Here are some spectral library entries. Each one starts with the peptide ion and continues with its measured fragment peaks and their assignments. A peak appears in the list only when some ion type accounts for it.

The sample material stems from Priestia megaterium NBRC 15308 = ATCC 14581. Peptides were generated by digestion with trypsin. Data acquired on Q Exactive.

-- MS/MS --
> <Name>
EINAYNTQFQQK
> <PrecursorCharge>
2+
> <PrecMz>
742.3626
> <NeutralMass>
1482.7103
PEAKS
339.1659|999 = b3-H2O
215.1387|640 = a2
225.1232|380 = b2-H2O
136.0756|285 = immonium Y
550.2999|261 = y4
386.2033|227 = y3-NH3
410.2023|226 = b4-H2O
258.1445|203 = y2-NH3
129.1021|169 = y1-H2O
893.4422|162 = y7
130.0861|110 = y1-NH3
147.1127|106 = y1
357.1773|104 = b3
349.1523|95 = int. NAY
243.1339|91 = b2
257.1613|91 = y2-H2O
661.3273|90 = y5-NH3
779.4005|79 = y6
275.1709|78 = y2
120.0805|75 = immonium F
876.4266|72 = y7-NH3
1056.5007|68 = y8
Estimated probability: 0.99

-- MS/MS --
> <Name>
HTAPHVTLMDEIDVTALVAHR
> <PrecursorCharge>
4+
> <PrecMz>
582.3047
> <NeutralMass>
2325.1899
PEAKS
1232.5710|999 = b11
767.4518|895 = y7
726.3685|884 = b7-H2O
482.2835|818 = y4
175.1188|757 = y1
1103.5305|730 = b10
595.3680|712 = y5
666.4047|711 = y6
543.2611|709 = b10-H2O++
383.2153|635 = y3
839.4513|612 = b8-H2O
1214.5654|403 = b11-H2O
744.3781|382 = b7
1460.6818|344 = b13
981.5488|321 = y9
1442.6776|304 = b13-H2O
239.1131|257 = b2
245.0763|208 = int. DE
376.1169|206 = int. MDE
429.2343|196 = b8++
643.3290|185 = b6
312.1791|176 = y2
187.1436|155 = int. TL-CO
866.5188|152 = y8
461.2064|137 = int. TLMD
1204.5792|136 = a11
209.1033|135 = int. AH
215.1395|130 = int. TL
235.1187|129 = int. PH
183.1130|129 = int. VT-H2O
625.3226|121 = b6-H2O
526.2503|117 = b5-H2O
201.1236|103 = int. VT
295.1521|103 = y2-NH3
310.1517|102 = b3
229.1184|96 = int. ID
263.6295|96 = b5-H2O++
308.1713|95 = int. VAH
173.0919|78 = int. TA
247.0750|73 = int. MD
407.2029|72 = b4
366.1884|66 = y3-NH3
245.1312|63 = int. LM
465.2538|60 = y4-NH3
485.7467|59 = b9-H2O++
857.4637|58 = b8
Estimated probability: 0.99

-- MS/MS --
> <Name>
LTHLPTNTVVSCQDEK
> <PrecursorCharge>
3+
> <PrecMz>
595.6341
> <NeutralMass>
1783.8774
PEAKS
808.3491|999 = y7
709.2799|634 = y6
860.4550|230 = b8-H2O
465.2829|221 = b4
352.1972|197 = b3
878.4720|153 = b8
622.2523|145 = y5
276.1546|132 = y2
430.7342|113 = b8-H2O++
431.2277|111 = b8-NH3++
391.1809|74 = y3
663.3754|49 = b6
519.2401|45 = y4
Estimated probability: 0.99

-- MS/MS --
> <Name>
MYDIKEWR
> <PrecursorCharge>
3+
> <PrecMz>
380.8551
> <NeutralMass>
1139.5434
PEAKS
86.0969|999 = immonium L/I
361.1976|519 = y2
104.0531|501 = immonium M
84.0812|302 = immonium K-NH3
136.0756|290 = immonium Y
490.2390|290 = y3
175.1188|284 = y1
158.0923|241 = y1-NH3
112.0873|165 = immonium R-NH3
618.3300|162 = y4
267.1158|110 = a2
84.0448|81 = immonium E-H2O
88.0394|59 = immonium D
366.2168|36 = y5++
846.4391|32 = y6
102.0554|28 = immonium E
Estimated probability: 0.99

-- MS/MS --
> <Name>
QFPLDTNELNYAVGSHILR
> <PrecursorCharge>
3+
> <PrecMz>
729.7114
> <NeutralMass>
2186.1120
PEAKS
326.1704|999 = int. PLD
682.3992|785 = y6
781.4672|611 = y7
852.5070|524 = y8
1129.6090|434 = y10
1015.5630|321 = y9
248.1390|275 = a2
1242.6965|185 = y11
175.1192|180 = y1
183.1489|175 = int. PL-CO
258.1237|120 = b2-H2O
288.2026|114 = y2
625.3796|91 = y5
211.1441|87 = int. PL
1112.5818|84 = y10-NH3
401.2848|79 = y3
1154.5466|77 = b10-H2O
538.3456|77 = y4
282.1193|75 = int. GSH
278.1133|73 = int. NY
928.4175|71 = b8-H2O 13C
216.0966|68 = int. TN
927.4210|68 = b8-H2O
395.2020|63 = int. GSHI
244.0927|62 = int. NE
356.1613|60 = b3-NH3
583.2939|60 = b5-H2O
226.0813|57 = int. NE-H2O
1155.5354|53 = b10-NH3
468.2572|51 = b4-H2O
391.2386|49 = y7++
Estimated probability: 0.99